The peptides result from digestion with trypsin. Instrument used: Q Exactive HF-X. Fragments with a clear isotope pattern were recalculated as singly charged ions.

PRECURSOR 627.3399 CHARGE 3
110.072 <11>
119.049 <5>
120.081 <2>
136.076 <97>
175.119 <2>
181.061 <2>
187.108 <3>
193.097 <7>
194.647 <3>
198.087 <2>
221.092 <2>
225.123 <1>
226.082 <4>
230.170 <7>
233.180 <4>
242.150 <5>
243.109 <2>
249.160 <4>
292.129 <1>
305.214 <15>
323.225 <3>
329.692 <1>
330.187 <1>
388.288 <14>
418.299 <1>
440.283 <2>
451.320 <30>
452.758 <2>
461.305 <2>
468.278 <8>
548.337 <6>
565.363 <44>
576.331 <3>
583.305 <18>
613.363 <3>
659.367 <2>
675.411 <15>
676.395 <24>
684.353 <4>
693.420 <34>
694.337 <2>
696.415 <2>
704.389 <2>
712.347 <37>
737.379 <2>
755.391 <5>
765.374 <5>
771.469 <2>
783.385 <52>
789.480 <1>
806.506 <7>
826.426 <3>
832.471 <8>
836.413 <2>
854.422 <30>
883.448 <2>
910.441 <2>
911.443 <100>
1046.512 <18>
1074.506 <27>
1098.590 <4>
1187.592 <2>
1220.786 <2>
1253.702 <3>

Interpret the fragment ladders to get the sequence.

Precursor m/z 627.3399, charge 3+, neutral mass 1878.998 Da.

Reading the y ions from the C-terminus, with water plus a proton (19.018) as the start:
y1 451.320: +432.302 = K(+304.21)
y2 565.363: +114.043 = N
y3 693.420: +128.057 = Q
y4 806.506: +113.086 = L/I
The gap from the last y ion to the whole peptide (MH+) is 1073.50, which corresponds to a gap, not read here

b ions read from the N-terminal end; the starting point is a proton (1.007):
b1 468.278: +467.271 = Y with the terminal +304.21
b2 583.305: +115.027 = D
b3 712.347: +129.042 = E
b4 783.385: +71.038 = A
b5 854.422: +71.037 = A
b6 911.443: +57.021 = G
b7 1074.506: +163.063 = Y
b8 1187.592: +113.086 = L/I
How far from the last b ion to MH+ minus water? 674.40 = a gap, not read here

The peptide assignment is (tmtpro)-YDEAAGYIQNK(tmtpro), for which the calculated mass is 1878.997 Da. The masses do not tell L from I, so that choice is not read from the ladders.

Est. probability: 0.99
Peak assignments:
mz,ion
911.443,b6+
136.076,imm(Y)
783.385,b4+
565.363,y2+
712.347,b3+
693.420,y3+
854.422,b5+
451.320,y1+
1074.506,b7+
676.395,y3-NH3+
1046.512,a7+
583.305,b2+
675.411,y3-H2O+
305.214,cleaved tag
468.278,b1+
806.506,y4+
193.097,int. GY-CO
548.337,y2-NH3+
765.374,b4-H2O+
242.150,int. IQ
755.391,a4+
684.353,a3+
826.426,a5+
221.092,int. GY
1187.592,b8+
440.283,a1+
836.413,b5-H2O+
883.448,a6+
694.337,b3-H2O+
243.109,int. QN
789.480,y4-NH3+
292.129,int. AGY